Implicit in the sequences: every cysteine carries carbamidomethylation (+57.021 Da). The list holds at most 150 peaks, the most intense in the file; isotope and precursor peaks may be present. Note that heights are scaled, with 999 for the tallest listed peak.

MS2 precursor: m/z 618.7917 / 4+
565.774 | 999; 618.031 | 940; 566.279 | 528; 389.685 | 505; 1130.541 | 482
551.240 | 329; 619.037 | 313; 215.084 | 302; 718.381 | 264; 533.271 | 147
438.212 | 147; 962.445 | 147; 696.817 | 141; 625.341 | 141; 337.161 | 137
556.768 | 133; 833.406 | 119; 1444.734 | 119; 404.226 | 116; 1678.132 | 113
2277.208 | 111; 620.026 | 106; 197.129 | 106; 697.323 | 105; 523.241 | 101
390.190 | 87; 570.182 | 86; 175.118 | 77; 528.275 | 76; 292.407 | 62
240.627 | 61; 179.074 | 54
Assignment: (ac)-MM(ox)QAHINPVFDPAEDGKEASAR, 45%; (ac)-M(ox)MQAHINPVFDPAEDGKEASAR, 45%
These differ only in where the modification sits.
Protein: Solute carrier family 12 member 3 (SLC12A3, P55017)
Location: 785-806
Measured neutral mass: 2471.138 Da
Marked peaks, taking the likeliest candidate: 175.118 y(1)+ +R; 404.226 y(4)+ +ASA; 533.271 y(5)+ +E; 718.381 y(7)+ +GK; 833.406 y(8)+ +D; 962.445 y(9)+ +E; 1130.541 y(11)+ +PA; 565.774 y(11)++; 696.817 y(13)++ +FD; 556.768 y(11)-H2O++; 197.129 internal PV; 337.161 internal QAH; 566.279 y(11)++ isotope; 697.323 y(13)++ isotope

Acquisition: The sample comes from Homo sapiens. Sample conditions: material: urine; method: MStern blot, Q Exactive, 75 min gradient, DDA. Digestion protease: trypsin. Note that fragmentation was by HCD.